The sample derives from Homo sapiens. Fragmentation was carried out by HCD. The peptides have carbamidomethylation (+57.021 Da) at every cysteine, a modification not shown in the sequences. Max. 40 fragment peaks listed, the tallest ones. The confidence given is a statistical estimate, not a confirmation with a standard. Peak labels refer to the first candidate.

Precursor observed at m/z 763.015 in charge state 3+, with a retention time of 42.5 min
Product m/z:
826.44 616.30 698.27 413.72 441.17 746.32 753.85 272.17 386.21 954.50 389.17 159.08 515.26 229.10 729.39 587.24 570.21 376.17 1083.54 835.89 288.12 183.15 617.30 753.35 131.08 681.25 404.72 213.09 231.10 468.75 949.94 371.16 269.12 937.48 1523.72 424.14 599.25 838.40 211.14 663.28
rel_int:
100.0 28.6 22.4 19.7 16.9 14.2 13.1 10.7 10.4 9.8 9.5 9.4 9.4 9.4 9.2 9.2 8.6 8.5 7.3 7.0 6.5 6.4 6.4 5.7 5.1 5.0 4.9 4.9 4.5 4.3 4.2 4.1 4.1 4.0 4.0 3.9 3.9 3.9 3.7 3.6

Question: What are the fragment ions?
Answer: 272.17 y2 +PR | 386.21 y3 +N | 515.26 y4 +E | 616.30 y5 +T | 729.39 y6 +L | 826.44 y7 +P | 413.72 y7(2+) | 954.50 y8 +Q | 1083.54 y9 +E | 1523.72 y14 | 835.89 y15(2+) +F | 949.94 y17(2+) +PM | 159.08 b2 +SA | 288.12 b3 +E | 389.17 b4 +T | 404.72 y7-H2O(2+) | 937.48 y8-NH3 | 468.75 y8-H2O(2+) | 753.35 y14-H2O(2+) | 753.85 y14-NH3(2+) | 371.16 b4-H2O | 599.25 b6-H2O | 746.32 b7-H2O | 131.08 a2 | 183.15 int. PL-CO | 211.14 int. PL | 213.09 int. ET-H2O | 229.10 int. PM | 231.10 int. ET | 269.12 int. PGN | 376.17 int. PMF | 441.17 int. PGNGD | 570.21 int. PGNGDE

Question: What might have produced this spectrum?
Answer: {"SAETPMFPGNGDEQPLTENPR": "secure"}

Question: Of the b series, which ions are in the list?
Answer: b2, b3 and b4.

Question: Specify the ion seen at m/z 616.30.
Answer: The ion at m/z 616.30 is y5, corresponding to the last 5 residues (TENPR), charge 1+.

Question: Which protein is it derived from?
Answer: Pro-opiomelanocortin (POMC, P01189), residues 55 to 75.

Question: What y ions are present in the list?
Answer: y2, y3, y4, y5, y6, y7, y8, y9, y14, y15 and y17.